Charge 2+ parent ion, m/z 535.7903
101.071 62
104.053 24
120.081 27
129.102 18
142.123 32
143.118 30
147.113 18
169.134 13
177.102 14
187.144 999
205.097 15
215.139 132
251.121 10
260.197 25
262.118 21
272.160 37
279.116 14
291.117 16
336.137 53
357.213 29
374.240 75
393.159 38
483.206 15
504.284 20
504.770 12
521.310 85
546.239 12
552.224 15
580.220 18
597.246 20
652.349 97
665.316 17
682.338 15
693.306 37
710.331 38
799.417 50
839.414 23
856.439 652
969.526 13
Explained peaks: 104.053 (imm(M)); 120.081 (imm(F)); 129.102 (y1-18); 147.113 (y1); 177.102 (internal GF-28); 187.144 (a2); 205.097 (internal GF); 215.139 (b2); 251.121 (internal FM-28); 260.197 (y2); 262.118 (internal FN); 272.160 (b3); 279.116 (internal FM); 336.137 (internal GFM); 357.213 (y3-17); 374.240 (y3); 393.159 (internal MFN); 483.206 (internal GFMF); 504.284 (y4-17); 521.310 (y4); 652.349 (y5); 799.417 (y6); 839.414 (y7-17); 856.439 (y7); 969.526 (y8)
Sequence: TIGFMFNLK
Reliability: 0.99
Not ruled out: n/a
Modifications: none | Molecular formula: C51H79N11O12S | Calculated monoisotopic mass: 1069.5630 Da | Bonds covered: 8 of 8 | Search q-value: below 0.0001 | Measured neutral mass: 1069.566 Da

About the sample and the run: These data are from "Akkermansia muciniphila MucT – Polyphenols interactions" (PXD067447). This sample is of Akkermansia muciniphila ATCC BAA-835 origin. The sample: strain: MucT (ATCC BAA-835); material: cells; medium: basal medium; treatment: vehicle control; time: 21 h. enzyme=trypsin. Fragment spectra were generated by HCD and measured on Orbitrap Exploris 480.